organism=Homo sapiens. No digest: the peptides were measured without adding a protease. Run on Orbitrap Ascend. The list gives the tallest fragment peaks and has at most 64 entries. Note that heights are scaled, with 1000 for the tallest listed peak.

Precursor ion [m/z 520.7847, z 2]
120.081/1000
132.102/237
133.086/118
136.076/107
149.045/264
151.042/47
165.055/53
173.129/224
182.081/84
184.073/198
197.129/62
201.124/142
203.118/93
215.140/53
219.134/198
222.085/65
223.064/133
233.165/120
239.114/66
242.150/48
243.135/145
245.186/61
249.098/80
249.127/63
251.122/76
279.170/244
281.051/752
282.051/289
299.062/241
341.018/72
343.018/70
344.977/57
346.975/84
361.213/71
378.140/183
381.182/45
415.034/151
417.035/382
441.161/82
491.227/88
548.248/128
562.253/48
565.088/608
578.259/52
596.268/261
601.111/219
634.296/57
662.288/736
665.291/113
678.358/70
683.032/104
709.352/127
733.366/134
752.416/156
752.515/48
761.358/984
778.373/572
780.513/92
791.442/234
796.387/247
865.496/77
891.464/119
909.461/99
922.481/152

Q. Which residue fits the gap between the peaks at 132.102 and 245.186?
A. Observed difference: 113.084. Matching residue: leucine or isoleucine (L/I). Residue mass: 113.084.

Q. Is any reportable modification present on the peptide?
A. None to report.

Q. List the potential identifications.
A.
1. THDELISLL | 99%

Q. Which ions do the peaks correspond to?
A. 132.102 = y1, 239.114 = b2, 245.186 = y2, 578.259 = b5-H2O, 596.268 = b5, 709.352 = b6, 778.373 = b7-H2O, 796.387 = b7, 891.464 = b8-H2O, 909.461 = b8

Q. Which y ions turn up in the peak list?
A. y1 and y2.